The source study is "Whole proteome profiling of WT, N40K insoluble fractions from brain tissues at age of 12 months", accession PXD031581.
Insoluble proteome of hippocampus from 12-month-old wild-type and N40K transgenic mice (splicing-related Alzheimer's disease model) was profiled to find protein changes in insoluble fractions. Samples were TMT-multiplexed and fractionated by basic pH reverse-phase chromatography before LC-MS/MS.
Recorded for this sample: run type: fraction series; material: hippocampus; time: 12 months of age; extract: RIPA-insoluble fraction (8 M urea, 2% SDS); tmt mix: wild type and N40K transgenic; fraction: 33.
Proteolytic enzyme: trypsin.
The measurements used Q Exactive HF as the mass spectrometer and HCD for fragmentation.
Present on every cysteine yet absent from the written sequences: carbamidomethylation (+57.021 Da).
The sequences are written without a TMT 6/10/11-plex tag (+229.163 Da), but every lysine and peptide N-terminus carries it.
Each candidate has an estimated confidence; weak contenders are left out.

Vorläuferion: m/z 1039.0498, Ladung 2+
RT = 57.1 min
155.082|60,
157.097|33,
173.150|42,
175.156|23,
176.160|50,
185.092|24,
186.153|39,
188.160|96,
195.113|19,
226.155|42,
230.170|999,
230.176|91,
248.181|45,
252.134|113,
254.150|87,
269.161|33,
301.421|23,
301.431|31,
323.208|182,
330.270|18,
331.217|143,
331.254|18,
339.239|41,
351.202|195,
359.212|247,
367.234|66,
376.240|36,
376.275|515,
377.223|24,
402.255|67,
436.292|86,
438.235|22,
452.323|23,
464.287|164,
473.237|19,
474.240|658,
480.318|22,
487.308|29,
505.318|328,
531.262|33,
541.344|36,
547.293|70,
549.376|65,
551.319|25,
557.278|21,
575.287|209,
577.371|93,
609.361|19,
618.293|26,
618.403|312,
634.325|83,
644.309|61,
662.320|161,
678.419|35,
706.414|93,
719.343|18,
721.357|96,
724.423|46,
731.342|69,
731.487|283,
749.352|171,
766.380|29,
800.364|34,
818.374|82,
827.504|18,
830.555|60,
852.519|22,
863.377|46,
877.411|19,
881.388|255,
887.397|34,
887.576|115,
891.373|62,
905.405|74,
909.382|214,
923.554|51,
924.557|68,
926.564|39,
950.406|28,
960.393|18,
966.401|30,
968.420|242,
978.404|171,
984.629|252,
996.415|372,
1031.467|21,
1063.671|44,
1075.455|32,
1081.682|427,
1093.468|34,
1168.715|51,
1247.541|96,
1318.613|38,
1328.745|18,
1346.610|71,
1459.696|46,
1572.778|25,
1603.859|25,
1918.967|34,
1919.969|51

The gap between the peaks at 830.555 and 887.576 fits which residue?
It works out to 57.021, which fits glycine (G) (residue mass 57.021).

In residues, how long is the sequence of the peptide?
Residue count: 15.

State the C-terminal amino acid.
K, that is, lysine.

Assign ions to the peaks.
376.275: y1, 505.318: y2, 618.403: y3, 731.487: y4, 830.555: y5, 887.576: y6, 984.629: y7, 1081.682: y8, 541.344: y8++, 1168.715: y9, 1328.745: y10, 1603.859: y13, 359.212: b1, 474.240: b2, 575.287: b3, 662.320: b4, 749.352: b5, 909.382: b6, 996.415: b7, 1093.468: b8, 1247.541: b10, 1346.610: b11, 1459.696: b12, 1572.778: b13, 487.308: y2-H2O, 1063.671: y8-H2O, 557.278: b3-H2O, 644.309: b4-H2O, 731.342: b5-H2O, 891.373: b6-H2O, 978.404: b7-H2O, 1075.455: b8-H2O, 331.217: a1, 547.293: a3, 634.325: a4, 721.357: a5, 881.388: a6, 968.420: a7, 1318.613: a11, 155.082: internal PG, 157.097: internal GV, 185.092: internal SP, 195.113: internal PP, 252.134: internal PPG, 254.150: internal PGV, 351.202: internal PPGV, 367.234: internal PGVL, 464.287: internal PPGVL, 480.318: internal PGVLL, 577.371: internal PPGVLL, 609.361: internal PGVLLE, 230.170: cleaved tag

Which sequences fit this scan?
EDTSSCSPPGVLLEK (99%)

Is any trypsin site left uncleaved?
The peptide contains none.

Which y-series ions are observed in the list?
y1, y2, y3, y4, y5, y6, y7, y8, y9, y10 and y13.

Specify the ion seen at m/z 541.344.
The ion observed at m/z 541.344 is y8++. It represents the last 8 residues (PPGVLLEK), charge 2+.